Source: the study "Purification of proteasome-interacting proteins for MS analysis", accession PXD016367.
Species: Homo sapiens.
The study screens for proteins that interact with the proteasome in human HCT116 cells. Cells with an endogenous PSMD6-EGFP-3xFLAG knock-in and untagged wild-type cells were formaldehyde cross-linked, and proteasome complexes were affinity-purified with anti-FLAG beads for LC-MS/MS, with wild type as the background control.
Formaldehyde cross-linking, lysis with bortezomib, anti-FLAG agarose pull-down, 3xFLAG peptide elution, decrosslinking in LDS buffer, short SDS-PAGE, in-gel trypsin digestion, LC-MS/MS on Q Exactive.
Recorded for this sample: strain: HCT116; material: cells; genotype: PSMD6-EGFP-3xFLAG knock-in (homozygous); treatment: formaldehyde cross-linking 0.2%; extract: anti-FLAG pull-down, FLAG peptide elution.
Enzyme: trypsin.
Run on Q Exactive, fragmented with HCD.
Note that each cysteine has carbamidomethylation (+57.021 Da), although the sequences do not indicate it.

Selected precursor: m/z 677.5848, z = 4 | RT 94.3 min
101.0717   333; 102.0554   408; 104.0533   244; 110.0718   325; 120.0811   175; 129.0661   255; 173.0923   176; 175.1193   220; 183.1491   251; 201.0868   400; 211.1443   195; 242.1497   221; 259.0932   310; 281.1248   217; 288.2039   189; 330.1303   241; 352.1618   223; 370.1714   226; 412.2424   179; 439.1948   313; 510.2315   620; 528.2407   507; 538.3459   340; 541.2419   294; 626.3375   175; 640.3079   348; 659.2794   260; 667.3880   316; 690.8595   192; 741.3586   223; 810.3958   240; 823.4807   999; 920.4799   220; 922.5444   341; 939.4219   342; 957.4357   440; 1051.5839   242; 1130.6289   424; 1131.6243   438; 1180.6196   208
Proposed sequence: [Delta:H(2)C(2)]-TFEHVTSEIGAEEAEEVGVEHLLR
Certainty: 0.85
Not ruled out: none
Calculated monoisotopic mass: 2706.3137 Da; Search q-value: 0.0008; Stretches of unproven order: T1-H4, S7-E8, I9-E12, G18-V19, H21-L22
Ion assignments:
823.4807: y7
957.4357: b8
102.0554: immonium E
201.0868: internal AE
640.3079: b5
939.4219: b8-H2O
922.5444: y8
538.3459: y4
101.0717: internal GA-CO
110.0718: immonium H
667.3880: y5
259.0932: internal EE
541.2419: b4
129.0661: internal GA
1051.5839: y9
330.1303: internal AEE
810.3958: y15-H2O 2+
741.3586: b6
242.1497: internal IGA
175.1193: y1
1180.6196: y10
690.8595: y12 2+
288.2039: y2
412.2424: y7 2+
173.0923: internal AE-CO
120.0811: immonium F
626.3375: y11 2+